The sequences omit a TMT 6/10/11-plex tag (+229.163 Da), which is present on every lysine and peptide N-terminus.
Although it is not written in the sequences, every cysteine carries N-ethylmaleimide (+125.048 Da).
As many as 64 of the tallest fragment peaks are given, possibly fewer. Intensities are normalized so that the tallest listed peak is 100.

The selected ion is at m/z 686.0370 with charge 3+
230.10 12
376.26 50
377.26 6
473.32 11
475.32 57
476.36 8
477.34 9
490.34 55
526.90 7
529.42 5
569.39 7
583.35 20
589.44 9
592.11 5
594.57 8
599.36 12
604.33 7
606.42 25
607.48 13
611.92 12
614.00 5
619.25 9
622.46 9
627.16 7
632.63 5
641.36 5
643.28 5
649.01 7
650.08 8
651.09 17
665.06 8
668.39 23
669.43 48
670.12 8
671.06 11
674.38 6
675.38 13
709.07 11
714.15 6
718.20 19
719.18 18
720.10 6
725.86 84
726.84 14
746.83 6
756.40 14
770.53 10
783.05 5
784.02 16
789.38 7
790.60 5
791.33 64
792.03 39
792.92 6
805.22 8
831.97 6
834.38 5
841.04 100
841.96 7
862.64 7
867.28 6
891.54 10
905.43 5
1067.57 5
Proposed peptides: {"TAM[+15.9949]SVMADLGDLMVK": 0.80, "TAMSVM[+15.9949]ADLGDLMVK": 0.10}
The site of the modification is ambiguous.
Matched peaks for the first candidate:
* 376.26 = y1
* 377.26 = y1 13C
* 475.32 = y2
* 476.36 = y2 13C
* 526.90 = b8++
* 583.35 = b9++
* 606.42 = y3
* 607.48 = y3 13C
* 611.92 = b10++
* 669.43 = b11++
* 725.86 = b12++
* 791.33 = b13++
* 831.97 = b14-H2O++
* 834.38 = y5
* 841.04 = b14++
* 891.54 = y6

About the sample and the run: Sample source (organism): Mus musculus. The digestion used trypsin. These are CID spectra acquired on LTQ Orbitrap Velos. The fragment scans are low resolution (about ±0.5 m/z).